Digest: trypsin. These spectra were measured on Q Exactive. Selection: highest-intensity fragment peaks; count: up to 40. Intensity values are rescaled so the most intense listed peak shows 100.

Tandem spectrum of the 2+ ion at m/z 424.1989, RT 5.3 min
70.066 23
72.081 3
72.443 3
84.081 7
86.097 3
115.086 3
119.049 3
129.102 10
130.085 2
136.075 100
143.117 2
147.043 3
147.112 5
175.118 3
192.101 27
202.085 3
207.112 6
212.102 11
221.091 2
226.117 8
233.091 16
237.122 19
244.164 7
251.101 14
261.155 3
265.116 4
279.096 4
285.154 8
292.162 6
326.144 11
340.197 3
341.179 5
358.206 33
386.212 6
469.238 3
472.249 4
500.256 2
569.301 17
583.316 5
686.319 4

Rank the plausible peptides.
YDPNNPK
Estimated confidence: 0.99

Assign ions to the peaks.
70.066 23 imm(P)
72.081 3 n/a
72.443 3 n/a
84.081 7 imm(K-NH3)
86.097 3 n/a
115.086 3 n/a
119.049 3 n/a
129.102 10 y1-H2O
130.085 2 y1-NH3
136.075 100 imm(Y)
143.117 2 n/a
147.043 3 n/a
147.112 5 y1
175.118 3 n/a
192.101 27 n/a
202.085 3 n/a
207.112 6 n/a
212.102 11 internal PN
221.091 2 n/a
226.117 8 n/a
233.091 16 n/a
237.122 19 n/a
244.164 7 y2
251.101 14 a2
261.155 3 n/a
265.116 4 n/a
279.096 4 b2
285.154 8 y5 2+
292.162 6 n/a
326.144 11 internal PNN
340.197 3 y3-H2O
341.179 5 y3-NH3
358.206 33 y3
386.212 6 n/a
469.238 3 n/a
472.249 4 y4
500.256 2 n/a
569.301 17 y5
583.316 5 n/a
686.319 4 n/a

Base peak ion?
Peak at m/z 136.075, assigned imm(Y): the immonium ion of tyrosine.